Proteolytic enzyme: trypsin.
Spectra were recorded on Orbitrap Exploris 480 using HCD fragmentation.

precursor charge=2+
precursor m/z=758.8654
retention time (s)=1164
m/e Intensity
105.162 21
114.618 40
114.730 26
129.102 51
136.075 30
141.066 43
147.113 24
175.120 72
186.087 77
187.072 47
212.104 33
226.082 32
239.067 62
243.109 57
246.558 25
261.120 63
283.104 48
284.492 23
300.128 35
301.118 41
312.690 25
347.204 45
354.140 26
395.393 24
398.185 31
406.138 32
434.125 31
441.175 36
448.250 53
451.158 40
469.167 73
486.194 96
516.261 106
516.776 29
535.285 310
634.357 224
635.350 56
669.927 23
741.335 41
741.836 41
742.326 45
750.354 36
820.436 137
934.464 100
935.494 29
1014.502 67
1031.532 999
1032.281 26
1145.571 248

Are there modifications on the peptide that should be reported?
No, there is none to report.

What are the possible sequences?
1. ADGQNPNWVSTTAR - very strong

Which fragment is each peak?
mz,ion
175.120,y1
347.204,y3
448.250,y4
535.285,y5
634.357,y6
820.436,y7
934.464,y8
1031.532,y9
516.261,y9^2
1145.571,y10
187.072,b2
486.194,b5
1014.502,y9-17
226.082,b3-18
354.140,b4-18
469.167,b5-17
750.354,prec-17^2
186.087,int. GQ
212.104,int. NP
243.109,int. QN
398.185,int. PNW

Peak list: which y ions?
y1, y3, y4, y5, y6, y7, y8, y9 and y10.

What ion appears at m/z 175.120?
The peak at m/z 175.120 is y1: the last residue (R), charge 1+.

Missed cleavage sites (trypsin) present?
None.